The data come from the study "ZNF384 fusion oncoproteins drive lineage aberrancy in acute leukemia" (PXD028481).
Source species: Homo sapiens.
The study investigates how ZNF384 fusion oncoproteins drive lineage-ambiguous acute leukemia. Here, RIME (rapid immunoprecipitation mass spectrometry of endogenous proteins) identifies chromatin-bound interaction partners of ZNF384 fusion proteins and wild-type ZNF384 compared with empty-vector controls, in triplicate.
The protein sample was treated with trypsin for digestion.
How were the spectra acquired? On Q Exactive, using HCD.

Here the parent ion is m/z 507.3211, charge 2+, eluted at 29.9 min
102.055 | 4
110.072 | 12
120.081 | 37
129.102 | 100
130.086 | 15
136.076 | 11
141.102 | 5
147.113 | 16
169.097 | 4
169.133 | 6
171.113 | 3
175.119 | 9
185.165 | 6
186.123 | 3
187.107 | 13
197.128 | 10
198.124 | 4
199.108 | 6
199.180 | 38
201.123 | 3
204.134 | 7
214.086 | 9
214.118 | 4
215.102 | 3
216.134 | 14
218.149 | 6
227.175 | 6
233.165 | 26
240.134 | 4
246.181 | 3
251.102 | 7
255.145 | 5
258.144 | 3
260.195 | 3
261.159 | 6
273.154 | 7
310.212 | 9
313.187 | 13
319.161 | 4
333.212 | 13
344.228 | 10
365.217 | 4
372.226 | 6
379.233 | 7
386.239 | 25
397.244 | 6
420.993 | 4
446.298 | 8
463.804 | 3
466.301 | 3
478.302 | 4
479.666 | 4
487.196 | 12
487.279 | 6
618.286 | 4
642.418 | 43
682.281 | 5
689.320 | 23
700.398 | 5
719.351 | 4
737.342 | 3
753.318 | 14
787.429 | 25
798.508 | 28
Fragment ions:
  129.10 y1-H2O
  130.09 y1-NH3
  147.11 y1
  198.12 b2-H2O
  199.11 b2-NH3
  216.13 b2
  246.18 y2
  255.15 b3-H2O
  273.15 b3
  310.21 int. PVI
  333.21 y3
  344.23 a4
  372.23 b4
  397.24 int. PVIS
  446.30 y4
  463.80 y9(2+)
  642.42 y6
  798.51 y8
Possible peptides:
- SKGVPVISVK: 99%
PTMs: none; Molecular formula: C46H84N12O13; Theoretical neutral mass: 1012.6281 Da; Precursor error: -0.4 ppm; Share of listed intensity explained: 41%; Protein match: Scaffold attachment factor B1 (SAFB, Q15424); Observed mass: 1012.628 Da; Residues whose order the peaks leave open: P5-V6